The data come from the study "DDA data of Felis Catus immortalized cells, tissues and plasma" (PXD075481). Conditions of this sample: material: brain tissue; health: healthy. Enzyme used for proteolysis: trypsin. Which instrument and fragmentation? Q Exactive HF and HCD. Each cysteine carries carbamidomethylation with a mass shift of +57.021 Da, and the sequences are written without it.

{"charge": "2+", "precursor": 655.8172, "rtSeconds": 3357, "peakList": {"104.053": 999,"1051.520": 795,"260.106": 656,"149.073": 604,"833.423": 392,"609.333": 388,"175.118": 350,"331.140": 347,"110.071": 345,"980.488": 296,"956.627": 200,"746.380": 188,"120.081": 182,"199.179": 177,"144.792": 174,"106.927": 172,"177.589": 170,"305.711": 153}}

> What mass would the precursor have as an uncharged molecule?
1309.620 Da. Working: subtract the proton mass 1.00728 from the m/z, then multiply by 2.

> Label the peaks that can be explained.
m/z 104.053: immonium M
m/z 110.071: immonium H
m/z 120.081: immonium F
m/z 175.118: y1
m/z 260.106: b2
m/z 331.140: b3
m/z 609.333: y5
m/z 746.380: y6
m/z 833.423: y7
m/z 980.488: y8
m/z 1051.520: y9

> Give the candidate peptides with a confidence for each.
MQAFSHSFSIR, 0.99

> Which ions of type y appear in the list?
y1, y5, y6, y7, y8 and y9.

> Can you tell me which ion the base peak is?
The m/z 104.053 peak is immonium M, meaning the immonium ion of methionine.

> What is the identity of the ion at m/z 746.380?
The peak at m/z 746.380 is assigned to y6, which represents the last 6 residues (HSFSIR), charge 1+.

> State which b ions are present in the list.
b2 and b3.